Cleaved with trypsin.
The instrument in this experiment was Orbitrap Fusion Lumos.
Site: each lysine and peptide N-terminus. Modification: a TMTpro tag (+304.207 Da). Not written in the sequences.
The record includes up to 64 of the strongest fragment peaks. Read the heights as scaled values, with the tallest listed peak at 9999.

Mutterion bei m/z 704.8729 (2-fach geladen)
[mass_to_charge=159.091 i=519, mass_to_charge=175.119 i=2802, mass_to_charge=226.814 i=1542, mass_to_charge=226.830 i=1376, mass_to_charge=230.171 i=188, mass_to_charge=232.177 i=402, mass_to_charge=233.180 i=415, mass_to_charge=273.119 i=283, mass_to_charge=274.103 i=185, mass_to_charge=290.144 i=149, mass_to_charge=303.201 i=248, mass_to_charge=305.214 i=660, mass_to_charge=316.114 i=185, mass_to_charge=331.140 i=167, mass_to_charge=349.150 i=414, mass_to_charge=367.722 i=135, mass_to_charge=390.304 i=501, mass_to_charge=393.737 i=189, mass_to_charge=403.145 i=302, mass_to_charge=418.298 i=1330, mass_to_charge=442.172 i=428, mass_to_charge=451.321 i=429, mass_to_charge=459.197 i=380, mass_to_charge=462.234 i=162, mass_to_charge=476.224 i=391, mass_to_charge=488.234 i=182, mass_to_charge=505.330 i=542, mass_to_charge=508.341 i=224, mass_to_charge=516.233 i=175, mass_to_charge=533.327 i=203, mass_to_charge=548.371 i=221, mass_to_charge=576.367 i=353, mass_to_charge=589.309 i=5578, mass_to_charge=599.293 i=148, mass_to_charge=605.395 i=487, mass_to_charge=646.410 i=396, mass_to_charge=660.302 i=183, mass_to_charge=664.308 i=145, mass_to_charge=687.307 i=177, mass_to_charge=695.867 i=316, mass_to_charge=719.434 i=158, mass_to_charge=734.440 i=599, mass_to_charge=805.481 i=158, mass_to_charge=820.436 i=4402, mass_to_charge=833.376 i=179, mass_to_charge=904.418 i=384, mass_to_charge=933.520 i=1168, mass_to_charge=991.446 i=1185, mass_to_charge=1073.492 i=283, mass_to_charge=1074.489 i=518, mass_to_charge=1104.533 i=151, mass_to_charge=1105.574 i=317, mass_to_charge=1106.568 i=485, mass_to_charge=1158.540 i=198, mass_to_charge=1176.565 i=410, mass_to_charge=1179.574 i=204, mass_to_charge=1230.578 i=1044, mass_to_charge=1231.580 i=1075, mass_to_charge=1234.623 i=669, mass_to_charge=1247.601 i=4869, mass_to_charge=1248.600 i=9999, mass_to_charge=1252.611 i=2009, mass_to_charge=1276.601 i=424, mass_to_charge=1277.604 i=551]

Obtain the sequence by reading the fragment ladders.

Precursor neutral mass is 1407.731 Da (m/z 704.8729, charge state 2+).

From the C-terminus, the y series, with water plus one proton (19.018) as its origin:
y1 175.119: +156.101 = R
y2 290.144: +115.025 = D
y3 476.224: +186.080 = W
y4 589.309: +113.085 = L/I
y6 833.376: +244.067 = a gap that may be D + E (this step gives no order)
y7 904.418: +71.042 = A
y8 991.446: +87.028 = S
Spacing between the final y ion and MH+: 417.29 = L/I with the terminal +304.21

Stepping through the b ions from the N-terminus, beginning from a proton (1.007):
b1 418.298: +417.291 = L/I with the terminal +304.21
b2 505.330: +87.032 = S
b3 576.367: +71.037 = A
b5 820.436: +244.069 = a gap that may be D + E, or M(+15.99) + P (this step gives no order)
b6 933.520: +113.084 = L/I
b8 1234.623: +301.103 = a gap that may be D + W (this step gives no order)
What remains between the final b ion and the whole peptide (MH+, less water)? 156.10 = R

So far the sequence reads LSA[244.069]LWDR, with masses in place of the unread parts. Mass does not tell L from I, so L stands for either.

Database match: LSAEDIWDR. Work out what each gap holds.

- ED: calculated 244.070, observed 244.069
The whole peptide comes to 1407.732 Da, against 1407.731 measured.

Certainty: 0.99
Ions assigned: y4 = 589.309, b5 = 820.436, y1 = 175.119, b1 = 418.298, y8 = 991.446, b6 = 933.520, b8 = 1234.623, whole tag = 305.214, b2 = 505.330, imm W = 159.091, a1 = 390.304, y3 = 476.224, y7 = 904.418, y3-NH3 = 459.197, b3 = 576.367, p-H2O²⁺ = 695.867, SAED internal = 403.145, y2-NH3 = 273.119, a3 = 548.371, AED internal = 316.114, y6 = 833.376, y5-NH3 = 687.307, y2 = 290.144